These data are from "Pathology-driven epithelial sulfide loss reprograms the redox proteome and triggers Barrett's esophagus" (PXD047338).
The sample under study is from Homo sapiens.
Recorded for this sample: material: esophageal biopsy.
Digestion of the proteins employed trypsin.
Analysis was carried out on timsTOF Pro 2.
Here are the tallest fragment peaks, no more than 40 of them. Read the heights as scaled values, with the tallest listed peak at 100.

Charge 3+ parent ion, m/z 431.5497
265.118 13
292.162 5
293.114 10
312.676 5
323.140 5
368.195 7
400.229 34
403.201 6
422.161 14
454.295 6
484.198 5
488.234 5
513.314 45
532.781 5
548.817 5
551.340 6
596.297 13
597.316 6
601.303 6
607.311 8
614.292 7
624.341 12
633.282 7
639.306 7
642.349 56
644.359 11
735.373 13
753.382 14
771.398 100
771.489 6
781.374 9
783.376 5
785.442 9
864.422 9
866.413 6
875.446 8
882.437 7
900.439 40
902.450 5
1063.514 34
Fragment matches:
400.229  y3 +N[Ammonia-loss]KR
513.314  y4 +I
642.349  y5 +E
771.398  y6 +E
900.439  y7 +E
1063.514  y8 +Y
596.297  y9++ +K
624.341  y5-H2O
312.676  y5-H2O++
753.382  y6-H2O
882.437  y7-H2O
633.282  b5-H2O
265.118  internal YE-CO
292.162  internal KY
293.114  internal YE
Possible identities:
1. TKYEEEIN[Ammonia-loss]KR (prob. 0.70)
2. anything else (prob. 0.30)